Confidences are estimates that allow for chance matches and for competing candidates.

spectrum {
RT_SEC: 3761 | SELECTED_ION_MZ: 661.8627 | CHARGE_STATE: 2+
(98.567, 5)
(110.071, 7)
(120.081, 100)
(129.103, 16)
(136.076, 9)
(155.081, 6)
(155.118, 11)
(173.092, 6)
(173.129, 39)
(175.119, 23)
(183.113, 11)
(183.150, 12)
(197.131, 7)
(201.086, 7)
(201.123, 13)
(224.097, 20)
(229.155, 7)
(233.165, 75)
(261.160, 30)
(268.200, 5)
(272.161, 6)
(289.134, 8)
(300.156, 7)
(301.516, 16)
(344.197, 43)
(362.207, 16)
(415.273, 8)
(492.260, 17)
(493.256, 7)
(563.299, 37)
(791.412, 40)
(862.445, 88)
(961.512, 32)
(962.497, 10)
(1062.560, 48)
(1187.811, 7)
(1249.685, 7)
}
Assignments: 175.119: y1 +R, 492.260: y4 +SVM, 563.299: y5 +A, 791.412: y7 +EV, 862.445: y8 +A, 961.512: y9 +V, 1062.560: y10 +T, 261.160: b2 +FL, 362.207: b3 +T, 289.134: y2-17, 344.197: b3-18, 233.165: a2, 173.092: int. AE-28, 173.129: int. TV-28, 183.113: int. TV-18, 201.086: int. AE, 201.123: int. TV, 272.161: int. TVA, 300.156: int. VAE, 120.081: imm F
Matches: {"FLTVAEVASVMR": "high, 99%"}
Formula: C59H99N15O17S | Calculated mass: 1321.7064 Da | Precursor error: +3.4 ppm | Bonds covered: 7 of 11 | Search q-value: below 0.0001 | Source protein: Helix-turn-helix domain-containing protein (OGH68_20745, A0ABY6IBR2) | Position in protein: 14-25 | Organism: Streptomyces peucetius | Observed mass: 1321.711 Da

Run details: The biological material was derived from Streptomyces peucetius subsp. caesius. Enzyme: trypsin. The mass spectrometer used was Q Exactive HF, with HCD as the fragmentation method.